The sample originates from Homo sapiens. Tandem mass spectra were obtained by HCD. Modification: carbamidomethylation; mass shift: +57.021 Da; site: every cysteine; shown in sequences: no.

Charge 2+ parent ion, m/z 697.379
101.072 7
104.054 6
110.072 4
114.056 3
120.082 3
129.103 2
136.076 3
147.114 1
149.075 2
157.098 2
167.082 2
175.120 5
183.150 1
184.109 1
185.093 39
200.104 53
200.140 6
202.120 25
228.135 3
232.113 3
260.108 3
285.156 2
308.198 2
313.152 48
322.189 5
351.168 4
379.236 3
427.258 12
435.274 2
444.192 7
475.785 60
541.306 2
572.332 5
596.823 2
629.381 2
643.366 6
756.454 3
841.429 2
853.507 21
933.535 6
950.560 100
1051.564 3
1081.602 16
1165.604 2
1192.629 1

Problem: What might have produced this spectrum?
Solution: (ac)-AAQMPPLAHIFR (confidence 99%)

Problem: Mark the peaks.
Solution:
y8: 950.560
y8 2+: 475.785
internal AQ: 200.104
b3: 313.152
b2: 185.093
y7: 853.507
y9: 1081.602
y7 2+: 427.258
imm Q: 101.072
b4: 444.192
y8-NH3: 933.535
y5: 643.366
imm M: 104.054
y2: 322.189
y1: 175.120
y4: 572.332
imm H: 110.072
y6: 756.454
b1: 114.056
internal QM: 260.108
internal QM-CO: 232.113
internal PPLA: 379.236
imm F: 120.082
y3: 435.274
y10-NH3 2+: 596.823
internal PPL: 308.198
y9 2+: 541.306
b2-H2O: 167.082
a2: 157.098
a3: 285.156
internal PPLAHI: 629.381
y10-NH3: 1192.629

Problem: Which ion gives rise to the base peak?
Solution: Identity of m/z 950.560: y8 - the last 8 residues (PPLAHIFR), charge 1+.

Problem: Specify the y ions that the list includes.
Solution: y1, y2, y3, y4, y5, y6, y7, y8 and y9.